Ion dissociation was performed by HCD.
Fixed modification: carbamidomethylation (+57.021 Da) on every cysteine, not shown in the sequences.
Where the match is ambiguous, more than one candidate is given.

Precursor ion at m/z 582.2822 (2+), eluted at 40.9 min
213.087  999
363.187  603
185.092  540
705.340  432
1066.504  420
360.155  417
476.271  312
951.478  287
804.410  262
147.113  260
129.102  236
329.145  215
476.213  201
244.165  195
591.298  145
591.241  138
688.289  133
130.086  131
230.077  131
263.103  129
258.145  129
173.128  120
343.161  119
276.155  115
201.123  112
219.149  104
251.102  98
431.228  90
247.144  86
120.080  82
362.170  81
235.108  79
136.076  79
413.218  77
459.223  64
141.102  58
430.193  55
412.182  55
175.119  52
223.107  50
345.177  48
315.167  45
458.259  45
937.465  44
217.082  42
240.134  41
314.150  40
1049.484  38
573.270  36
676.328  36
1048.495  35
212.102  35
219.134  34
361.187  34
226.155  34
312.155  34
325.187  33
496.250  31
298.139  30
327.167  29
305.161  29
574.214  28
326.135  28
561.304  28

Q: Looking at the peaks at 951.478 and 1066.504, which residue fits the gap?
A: Measured gap 115.026 versus residue mass 115.027: a match to aspartate (D).

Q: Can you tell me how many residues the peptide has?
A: Length: 10 residues.

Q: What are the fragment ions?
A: y1 +K 147.113, y2 +E 276.155, y3 +S 363.187, y4 +I 476.271, y5 +D 591.298, y6 +N 705.340, y7 +V 804.410, y8 +F 951.478, y9 +D 1066.504, b2 +PD 213.087, b3 +F 360.155, b4 +V 459.223, b5 +N 573.270, b6 +D 688.289, y1-H2O 129.102, y1-NH3 130.086, y2-H2O 258.145, y3-H2O 345.177, y4-H2O 458.259, y9-H2O 1048.495, y9-NH3 1049.484, a2 185.092, a4 431.228, IS-CO internal 173.128, IS internal 201.123, SE internal 217.082, FV-CO internal 219.149, ND internal 230.077, DF-CO internal 235.108, FV internal 247.144, DF internal 263.103, VND internal 329.145, NDI internal 343.161, FVN internal 361.187, DFV internal 362.170, NDIS internal 430.193, DFVN internal 476.213, imm F 120.080

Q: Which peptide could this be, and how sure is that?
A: PDFVNDISEK [confident, 99%]

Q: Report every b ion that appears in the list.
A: b2, b3, b4, b5 and b6.